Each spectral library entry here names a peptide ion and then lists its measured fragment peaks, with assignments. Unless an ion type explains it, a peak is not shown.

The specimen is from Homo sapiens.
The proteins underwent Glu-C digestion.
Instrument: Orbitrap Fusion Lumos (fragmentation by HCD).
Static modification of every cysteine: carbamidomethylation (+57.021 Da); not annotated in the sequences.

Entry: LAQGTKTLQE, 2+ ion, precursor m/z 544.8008
84.045	28	imm. E-H2O
84.081	30	imm. K-NH3
86.097	100	imm. L/I
101.072	38	imm. Q
102.056	16	imm. E
130.051	13	y1-H2O
148.062	51	y1
157.135	54	a2
185.130	42	b2
258.111	14	y2-H2O
259.095	18	y2-NH3
276.122	9	y2
313.190	8	b3
443.739	24	y8-H2O^2+
700.405	7	b7
776.421	30	y7
887.456	19	y8-NH3
975.523	9	y9
Confidence in the match: 0.99

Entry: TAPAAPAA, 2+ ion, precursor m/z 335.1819
70.065	100	imm. P
74.060	10	a1
90.055	38	y1
141.103	27	int(AP-CO)
145.098	62	a2
161.092	10	y2
169.098	75	int(AP)
173.092	15	b2
240.135	77	y3-H2O
252.135	8	b3-H2O
258.145	32	y3
270.145	6	b3
311.172	5	y4-H2O
313.188	2	a4
323.172	14	b4-H2O
329.182	4	y4
337.188	14	int(PAAP)
341.183	14	b4
384.225	6	a5
394.209	19	b5-H2O
408.225	7	int(PAAPA)
412.220	19	b5
491.261	2	b6-H2O
509.273	2	b6
Confidence in the match: 0.98